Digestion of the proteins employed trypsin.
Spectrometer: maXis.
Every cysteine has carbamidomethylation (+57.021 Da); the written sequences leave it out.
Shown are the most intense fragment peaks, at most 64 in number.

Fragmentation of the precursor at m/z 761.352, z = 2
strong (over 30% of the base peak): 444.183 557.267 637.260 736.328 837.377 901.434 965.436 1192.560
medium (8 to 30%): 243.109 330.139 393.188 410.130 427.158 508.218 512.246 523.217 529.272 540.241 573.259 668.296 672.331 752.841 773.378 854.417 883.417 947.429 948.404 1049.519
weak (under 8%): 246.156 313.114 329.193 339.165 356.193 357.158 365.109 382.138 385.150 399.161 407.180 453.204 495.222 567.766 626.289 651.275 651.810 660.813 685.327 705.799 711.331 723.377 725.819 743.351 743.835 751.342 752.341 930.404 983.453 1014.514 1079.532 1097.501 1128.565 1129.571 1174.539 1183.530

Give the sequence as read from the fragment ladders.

The uncharged mass of the precursor at m/z 761.352 (2+) is 1520.689 Da.

y series | from C-terminus | start H2O + H+ (19.018):
y2 246.156: +227.138 = possibly A + R, or L/I + N, or Q + V (order not shown)
y3 393.188: +147.032 = M(+15.99)
y4 508.218: +115.030 = D
y5 637.260: +129.042 = E
y6 736.328: +99.068 = V
y7 837.377: +101.049 = T
y8 965.436: +128.059 = Q
y10 1192.560: +227.124 = possibly A + R, or L/I + N, or Q + V (order not shown)
Gap from the last y ion to MH+: 329.14 = residues left unassigned

We read the b series from the N-terminus, starting from a proton (1.007):
b? 330.139: +329.132 = residues left unassigned
b? 444.183: +114.044 = N
b? 557.267: +113.084 = L/I
b? 685.327: +128.060 = Q

Together the steps give <gap 329.132>NLQTVEDM(+15.99)<gap 227.138>, with each open stretch written as its mass. L stands for leucine or isoleucine, which have the same mass.

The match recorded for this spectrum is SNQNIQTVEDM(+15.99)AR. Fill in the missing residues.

329.132 = SNQ (calculated 329.134)
227.138 = AR (calculated 227.138)
The whole peptide comes to 1520.689 Da, against 1520.689 measured.

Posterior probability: 0.99
Peak assignments: [(243.11, "int. NQ"), (246.16, "y2"), (313.11, "b3-NH3"), (329.19, "y3-CH4SO"), (330.14, "b3"), (356.19, "int. QNI"), (393.19, "y3"), (427.16, "b4-NH3"), (444.18, "b4"), (508.22, "y4"), (529.27, "a5"), (540.24, "b5-NH3"), (557.27, "b5"), (573.26, "y5-CH4SO"), (637.26, "y5"), (651.81, "y11-H2O^2"), (660.81, "y11^2"), (668.30, "b6-NH3"), (672.33, "y6-CH4SO"), (685.33, "b6"), (736.33, "y6"), (752.34, "p-H2O^2"), (752.84, "p-NH3^2"), (773.38, "y7-CH4SO"), (837.38, "y7"), (901.43, "y8-CH4SO"), (947.43, "y8-H2O"), (948.40, "y8-NH3"), (965.44, "y8"), (1014.51, "y9-CH4SO"), (1128.57, "y10-CH4SO"), (1129.57, "y10-CH4SO iso1"), (1192.56, "y10")]